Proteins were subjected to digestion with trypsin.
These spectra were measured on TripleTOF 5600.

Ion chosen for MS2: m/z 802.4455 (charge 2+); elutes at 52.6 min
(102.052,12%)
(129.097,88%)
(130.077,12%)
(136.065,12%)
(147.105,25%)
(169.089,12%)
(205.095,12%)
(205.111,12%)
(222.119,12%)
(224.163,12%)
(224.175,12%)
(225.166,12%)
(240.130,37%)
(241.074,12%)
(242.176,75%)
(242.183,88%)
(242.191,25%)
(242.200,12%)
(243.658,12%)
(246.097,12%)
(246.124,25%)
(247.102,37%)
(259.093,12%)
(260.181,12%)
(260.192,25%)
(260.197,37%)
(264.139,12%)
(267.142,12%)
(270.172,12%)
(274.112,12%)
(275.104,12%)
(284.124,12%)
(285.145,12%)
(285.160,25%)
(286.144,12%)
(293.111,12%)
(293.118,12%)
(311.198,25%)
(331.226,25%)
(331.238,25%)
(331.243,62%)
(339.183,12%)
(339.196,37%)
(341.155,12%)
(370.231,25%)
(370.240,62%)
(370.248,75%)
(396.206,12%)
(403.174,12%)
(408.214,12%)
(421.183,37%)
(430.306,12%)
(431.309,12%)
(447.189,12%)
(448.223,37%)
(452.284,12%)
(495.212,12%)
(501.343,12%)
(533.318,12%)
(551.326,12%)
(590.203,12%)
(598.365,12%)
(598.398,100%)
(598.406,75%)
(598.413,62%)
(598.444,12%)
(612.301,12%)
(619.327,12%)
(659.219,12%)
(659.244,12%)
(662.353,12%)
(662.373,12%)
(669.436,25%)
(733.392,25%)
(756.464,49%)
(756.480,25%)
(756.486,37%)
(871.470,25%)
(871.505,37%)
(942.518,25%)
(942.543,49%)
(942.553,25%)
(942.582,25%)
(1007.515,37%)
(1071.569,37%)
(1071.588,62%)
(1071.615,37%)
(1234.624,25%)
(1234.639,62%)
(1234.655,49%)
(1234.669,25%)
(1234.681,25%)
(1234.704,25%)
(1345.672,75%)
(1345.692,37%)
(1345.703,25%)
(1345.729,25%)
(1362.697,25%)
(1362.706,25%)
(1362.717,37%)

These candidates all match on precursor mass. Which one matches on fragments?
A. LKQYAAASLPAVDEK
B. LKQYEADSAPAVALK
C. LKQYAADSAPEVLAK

B fits best. Count of matched b and y ions: 6 for A, 17 for B and 8 for C.

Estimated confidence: almost certain
Explained peaks: 224.175: b2-H2O, 242.183: b2, 260.197: y2, 331.238: y3, 370.231: y8-NH3²⁺, 370.248: b3, 430.306: y4, 501.343: y5, 533.318: b4, 598.398: y6, 662.353: b5, 669.436: y7, 733.392: b6, 756.464: y8, 871.505: y9, 942.518: y10, 1071.569: y11, 1234.639: y12, 1345.672: y13-NH3, 1362.697: y13